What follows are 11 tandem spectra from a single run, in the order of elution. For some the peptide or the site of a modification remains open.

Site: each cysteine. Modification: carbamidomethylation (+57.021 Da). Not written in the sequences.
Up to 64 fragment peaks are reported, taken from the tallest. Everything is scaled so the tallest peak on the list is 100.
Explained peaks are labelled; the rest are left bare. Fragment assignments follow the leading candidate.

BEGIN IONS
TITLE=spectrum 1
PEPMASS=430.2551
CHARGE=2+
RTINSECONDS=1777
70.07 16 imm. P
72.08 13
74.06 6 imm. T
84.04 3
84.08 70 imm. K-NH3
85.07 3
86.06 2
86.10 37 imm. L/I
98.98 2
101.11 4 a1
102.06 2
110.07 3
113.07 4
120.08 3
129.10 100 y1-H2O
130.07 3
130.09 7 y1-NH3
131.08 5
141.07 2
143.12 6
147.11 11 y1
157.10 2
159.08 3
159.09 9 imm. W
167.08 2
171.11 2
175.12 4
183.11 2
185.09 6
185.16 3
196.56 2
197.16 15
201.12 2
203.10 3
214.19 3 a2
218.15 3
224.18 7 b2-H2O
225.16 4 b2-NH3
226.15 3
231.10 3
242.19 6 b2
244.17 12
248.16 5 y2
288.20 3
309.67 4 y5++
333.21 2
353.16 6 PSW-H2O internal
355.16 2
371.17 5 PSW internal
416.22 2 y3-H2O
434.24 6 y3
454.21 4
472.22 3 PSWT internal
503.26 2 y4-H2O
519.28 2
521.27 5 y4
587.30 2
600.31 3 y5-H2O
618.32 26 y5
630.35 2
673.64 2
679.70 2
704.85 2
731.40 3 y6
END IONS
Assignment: KLPSWTK (highly likely, 95%)
Explained intensity: 72%
Backbone bonds with an ion: 6 of 6

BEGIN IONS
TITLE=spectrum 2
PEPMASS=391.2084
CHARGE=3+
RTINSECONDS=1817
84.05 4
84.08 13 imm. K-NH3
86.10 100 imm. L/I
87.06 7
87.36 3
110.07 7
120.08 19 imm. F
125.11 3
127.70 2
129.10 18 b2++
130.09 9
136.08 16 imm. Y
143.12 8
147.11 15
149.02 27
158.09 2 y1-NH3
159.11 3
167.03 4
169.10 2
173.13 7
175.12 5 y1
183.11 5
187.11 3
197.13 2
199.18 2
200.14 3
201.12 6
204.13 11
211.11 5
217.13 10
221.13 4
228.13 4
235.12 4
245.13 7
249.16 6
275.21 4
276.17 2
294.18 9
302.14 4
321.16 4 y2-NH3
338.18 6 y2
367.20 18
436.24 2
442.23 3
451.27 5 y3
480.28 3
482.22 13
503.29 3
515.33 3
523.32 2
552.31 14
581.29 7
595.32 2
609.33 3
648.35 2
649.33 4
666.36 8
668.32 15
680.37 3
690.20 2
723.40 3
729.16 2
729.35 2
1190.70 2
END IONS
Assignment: KKDFSDLYR (about even, 50%)

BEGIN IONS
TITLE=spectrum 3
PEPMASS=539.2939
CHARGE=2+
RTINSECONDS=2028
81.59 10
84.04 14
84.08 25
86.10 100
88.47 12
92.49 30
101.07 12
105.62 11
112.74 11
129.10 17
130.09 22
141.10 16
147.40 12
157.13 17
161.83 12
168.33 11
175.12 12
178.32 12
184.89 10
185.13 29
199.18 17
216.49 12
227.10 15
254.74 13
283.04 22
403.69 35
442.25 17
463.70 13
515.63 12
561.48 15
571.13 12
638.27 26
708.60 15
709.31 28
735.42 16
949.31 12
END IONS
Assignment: not identified

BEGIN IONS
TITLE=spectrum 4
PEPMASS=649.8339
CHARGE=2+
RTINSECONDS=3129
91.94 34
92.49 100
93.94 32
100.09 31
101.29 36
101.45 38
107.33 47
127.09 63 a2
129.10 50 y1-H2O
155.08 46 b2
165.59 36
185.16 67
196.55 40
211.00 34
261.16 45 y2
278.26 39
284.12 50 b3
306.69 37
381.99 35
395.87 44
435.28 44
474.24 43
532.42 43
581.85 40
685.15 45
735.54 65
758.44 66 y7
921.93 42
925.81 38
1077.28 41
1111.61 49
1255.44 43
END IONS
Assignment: GPEADAPLSLSNK (more likely than not, 70%)

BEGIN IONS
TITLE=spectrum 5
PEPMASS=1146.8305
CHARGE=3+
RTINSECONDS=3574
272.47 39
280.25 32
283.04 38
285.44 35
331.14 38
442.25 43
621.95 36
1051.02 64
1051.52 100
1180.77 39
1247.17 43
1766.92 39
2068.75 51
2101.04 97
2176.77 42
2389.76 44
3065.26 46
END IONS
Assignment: no reliable match

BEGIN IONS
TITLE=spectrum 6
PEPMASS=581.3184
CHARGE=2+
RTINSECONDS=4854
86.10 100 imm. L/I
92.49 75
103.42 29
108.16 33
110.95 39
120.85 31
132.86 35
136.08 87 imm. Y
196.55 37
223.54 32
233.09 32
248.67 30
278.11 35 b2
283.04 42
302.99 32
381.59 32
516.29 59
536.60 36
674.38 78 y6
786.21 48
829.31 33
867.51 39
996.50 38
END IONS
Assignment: YNPIGESILR (about even, 50%)

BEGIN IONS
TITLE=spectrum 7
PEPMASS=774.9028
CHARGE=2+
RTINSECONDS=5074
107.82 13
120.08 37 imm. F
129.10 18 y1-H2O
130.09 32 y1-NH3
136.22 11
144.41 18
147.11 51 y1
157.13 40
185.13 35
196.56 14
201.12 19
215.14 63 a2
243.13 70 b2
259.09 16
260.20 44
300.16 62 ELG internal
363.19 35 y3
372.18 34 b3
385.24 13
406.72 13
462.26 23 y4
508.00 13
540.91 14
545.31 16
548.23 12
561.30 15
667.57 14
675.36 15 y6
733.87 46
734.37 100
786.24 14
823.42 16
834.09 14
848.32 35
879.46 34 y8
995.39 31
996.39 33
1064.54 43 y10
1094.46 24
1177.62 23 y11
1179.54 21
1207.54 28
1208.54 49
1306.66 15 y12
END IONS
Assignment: IEELGQGFNVVSEK (highly likely, 95%)
Explained intensity: 43%
Backbone bonds with an ion: 8 of 13

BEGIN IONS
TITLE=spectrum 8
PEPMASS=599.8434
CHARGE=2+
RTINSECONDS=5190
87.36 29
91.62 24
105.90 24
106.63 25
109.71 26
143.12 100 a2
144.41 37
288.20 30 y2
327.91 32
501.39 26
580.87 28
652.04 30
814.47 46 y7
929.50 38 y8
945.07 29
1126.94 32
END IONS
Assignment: AVVDNDIALLR (more likely than not, 80%)

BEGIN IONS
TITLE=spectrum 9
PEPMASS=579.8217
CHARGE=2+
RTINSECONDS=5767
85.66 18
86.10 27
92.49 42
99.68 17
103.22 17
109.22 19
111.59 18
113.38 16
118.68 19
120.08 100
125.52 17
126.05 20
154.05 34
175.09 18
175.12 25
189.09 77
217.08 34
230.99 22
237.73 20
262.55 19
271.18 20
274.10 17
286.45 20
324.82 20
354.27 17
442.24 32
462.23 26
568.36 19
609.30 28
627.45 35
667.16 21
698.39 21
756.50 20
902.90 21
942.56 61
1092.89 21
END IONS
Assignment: no reliable match

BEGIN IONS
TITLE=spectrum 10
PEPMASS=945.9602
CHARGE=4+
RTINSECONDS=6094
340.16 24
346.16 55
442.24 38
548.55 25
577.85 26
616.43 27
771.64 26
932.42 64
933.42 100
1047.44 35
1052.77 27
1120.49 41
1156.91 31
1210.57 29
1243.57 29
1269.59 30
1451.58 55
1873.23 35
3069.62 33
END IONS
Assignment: none found

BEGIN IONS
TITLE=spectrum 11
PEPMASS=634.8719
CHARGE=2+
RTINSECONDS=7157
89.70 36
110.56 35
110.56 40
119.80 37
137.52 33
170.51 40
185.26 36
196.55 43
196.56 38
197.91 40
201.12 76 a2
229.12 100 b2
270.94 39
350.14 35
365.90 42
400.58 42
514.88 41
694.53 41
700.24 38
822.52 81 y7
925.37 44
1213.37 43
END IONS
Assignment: VEFAPLNIPLR (about even, 60%)

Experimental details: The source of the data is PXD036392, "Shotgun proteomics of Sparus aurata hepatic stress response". Sample origin: Sparus aurata. Peptides were generated by digestion with trypsin. The spectra were recorded on Q Exactive.